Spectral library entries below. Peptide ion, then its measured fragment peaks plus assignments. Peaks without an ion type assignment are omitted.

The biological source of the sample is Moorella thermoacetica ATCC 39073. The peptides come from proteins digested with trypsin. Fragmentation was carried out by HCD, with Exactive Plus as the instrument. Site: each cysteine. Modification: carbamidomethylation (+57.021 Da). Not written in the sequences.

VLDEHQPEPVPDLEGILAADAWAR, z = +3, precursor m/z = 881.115
ion 873.452: 100 "y8"
ion 760.369: 95 "y7"
ion 1144.556: 84 "b10"
ion 722.342: 61 "b6"
ion 689.331: 56 "y6"
ion 1043.558: 50 "y10"
ion 503.270: 42 "y4"
ion 213.086: 36 "PD internal"
ion 512.232: 31 "PDLEG internal"
ion 455.210: 27 "PDLE internal"
ion 326.170: 26 "EPV internal"
ion 618.294: 25 "y5"
ion 948.437: 24 "b8"
ion 1497.757: 23 "y14"
ion 1172.599: 23 "y11"
ion 986.538: 14 "y9"
ion 185.164: 13 "a2"
ion 625.315: 11 "PDLEGI internal"
ID confidence: 99%

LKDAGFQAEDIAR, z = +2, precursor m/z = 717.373
ion 1192.560: 100 "y11"
ion 1006.496: 48 "y9"
ion 1077.533: 40 "y10"
ion 660.831: 35 "y12 2+"
ion 359.240: 32 "y3"
ion 242.186: 29 "b2"
ion 175.119: 27 "y1"
ion 674.347: 26 "y6"
ion 802.405: 24 "y7"
ion 357.213: 21 "b3"
ion 949.474: 20 "y8"
ion 474.268: 10 "y4"
ion 603.310: 9 "y5"
ion 785.382: 9 "y7-NH3"
ion 246.156: 8 "y2"
ion 225.160: 7 "b2-NH3"
ion 428.250: 7 "b4"
ion 120.081: 6 "F immonium"
ion 708.868: 6 "precursor-H2O 2+ isotope"
ion 784.394: 6 "y7-H2O"
ion 244.129: 5 "KD internal"
ion 1175.539: 5 "y11-NH3"
ion 244.093: 5 "DAG internal"
ion 632.341: 5 "b6"
ion 339.202: 5 "b3-H2O"
ion 315.167: 5 "KDA internal"
ion 391.160: 4 "DAGF internal"
ion 1075.504: 4 "b10"
ion 708.369: 4 "precursor-H2O 2+"
ion 652.317: 4 "y12-NH3 2+"
ion 158.092: 4 "y1-NH3"
ID confidence: 99%

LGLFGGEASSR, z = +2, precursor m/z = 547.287
ion 86.097: 100 "L/I immonium"
ion 663.306: 38 "y7"
ion 810.374: 28 "y8"
ion 120.081: 17 "F immonium"
ion 284.197: 11 "b3"
ion 171.113: 10 "b2"
ion 606.283: 8 "y6"
ion 175.119: 7 "y1"
ion 420.220: 6 "y4"
ion 233.165: 6 "LF-CO internal"
ion 980.481: 6 "y10"
ion 143.118: 5 "a2"
ion 84.045: 4 "E-H2O immonium"
ion 102.055: 3 "E immonium"
ion 318.181: 2 "GLF internal"
ion 549.264: 2 "y5"
ion 349.184: 2 "y3"
ion 405.690: 2 "y8 2+"
ion 261.160: 2 "LF internal"
ion 205.097: 2 "FG internal"
ion 923.460: 2 "y9"
ion 158.092: 2 "y1-NH3"
ion 244.092: 2 "GGE internal"
ion 131.082: 2 "AS-CO internal"
ion 201.086: 1 "EA internal"
ion 159.077: 1 "AS internal"
ion 538.277: 1 "precursor-H2O 2+"
ID confidence: 99%

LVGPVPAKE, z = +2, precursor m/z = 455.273
ion 86.097: 100 "L/I immonium"
ion 185.165: 83 "a2"
ion 444.244: 65 "y4"
ion 72.081: 41 "V immonium"
ion 697.386: 27 "y7"
ion 213.159: 24 "b2"
ion 297.191: 22 "PAK internal"
ion 84.081: 18 "K-NH3 immonium"
ion 70.066: 17 "P immonium"
ion 155.081: 16 "GP internal"
ion 84.045: 14 "E-H2O immonium"
ion 276.156: 13 "y2"
ion 169.097: 7 "PA internal"
ion 254.149: 7 "VGP internal"
ion 102.055: 6 "E immonium"
ion 169.133: 5 "PV-CO internal"
ion 127.086: 5 "GP-CO internal"
ion 197.129: 4 "PV internal"
ion 320.686: 4 "y6 2+"
ion 200.139: 4 "AK internal"
ion 796.454: 3 "y8"
ion 148.060: 3 "y1"
ion 141.102: 3 "PA-CO internal"
ID confidence: 99%